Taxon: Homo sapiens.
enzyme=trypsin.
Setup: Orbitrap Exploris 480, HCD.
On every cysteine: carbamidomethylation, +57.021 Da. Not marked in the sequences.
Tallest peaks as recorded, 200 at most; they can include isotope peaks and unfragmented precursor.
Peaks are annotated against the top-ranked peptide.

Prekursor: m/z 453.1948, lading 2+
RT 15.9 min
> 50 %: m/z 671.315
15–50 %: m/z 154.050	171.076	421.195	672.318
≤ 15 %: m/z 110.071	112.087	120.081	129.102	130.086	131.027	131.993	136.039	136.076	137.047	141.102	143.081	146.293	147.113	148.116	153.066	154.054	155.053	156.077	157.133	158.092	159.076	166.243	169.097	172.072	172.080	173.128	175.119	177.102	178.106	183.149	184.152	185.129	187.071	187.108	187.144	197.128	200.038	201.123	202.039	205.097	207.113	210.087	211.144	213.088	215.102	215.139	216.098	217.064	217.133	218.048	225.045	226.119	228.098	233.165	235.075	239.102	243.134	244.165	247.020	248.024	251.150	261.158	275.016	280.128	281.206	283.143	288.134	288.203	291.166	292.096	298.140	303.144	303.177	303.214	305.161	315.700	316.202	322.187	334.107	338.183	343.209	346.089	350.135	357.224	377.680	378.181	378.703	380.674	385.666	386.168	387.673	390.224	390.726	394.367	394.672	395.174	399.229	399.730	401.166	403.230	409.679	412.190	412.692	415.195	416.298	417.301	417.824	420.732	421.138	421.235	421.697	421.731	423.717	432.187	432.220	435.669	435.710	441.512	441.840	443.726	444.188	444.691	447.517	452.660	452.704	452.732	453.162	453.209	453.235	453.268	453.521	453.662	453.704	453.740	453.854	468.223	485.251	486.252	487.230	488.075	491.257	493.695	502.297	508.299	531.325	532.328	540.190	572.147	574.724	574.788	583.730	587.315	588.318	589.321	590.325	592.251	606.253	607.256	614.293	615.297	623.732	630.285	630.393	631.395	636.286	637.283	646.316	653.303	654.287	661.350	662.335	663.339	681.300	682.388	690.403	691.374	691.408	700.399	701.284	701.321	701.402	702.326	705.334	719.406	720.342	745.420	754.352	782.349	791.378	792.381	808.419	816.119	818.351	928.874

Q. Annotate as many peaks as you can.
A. y1 175.12, y2 322.19, y3 485.25, y4 614.29, y5 671.32, y6 818.35, y6(2+) 409.68, b2 235.08, b3 292.10, b4 421.14, y1-17 158.09, y2-17 305.16, y3-17 468.22, y5-18 653.30, y5-17 654.29, y6-64 754.35, y6-64(2+) 377.68, y6-17(2+) 401.17, b2-64 171.08, b2-18 217.06, b3-64 228.10, prec-64(2+) 421.20, prec-18(2+) 444.19, internal M[Oxidation]GE 334.11, internal GEY 350.14, R-17 immonium 112.09, F immonium 120.08, Y immonium 136.08, b2-64 13C 172.08, y6-64(2+) 13C 378.18, prec-64(2+) 13C 421.70, prec-18(2+) 13C 444.69, y3 13C 486.25, y4 13C 615.30, y5 13C 672.32

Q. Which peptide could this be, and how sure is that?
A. SM[Oxidation]GEYFR [very strong]

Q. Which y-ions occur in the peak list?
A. y1, y2, y3, y4, y5 and y6.

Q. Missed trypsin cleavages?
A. None were missed.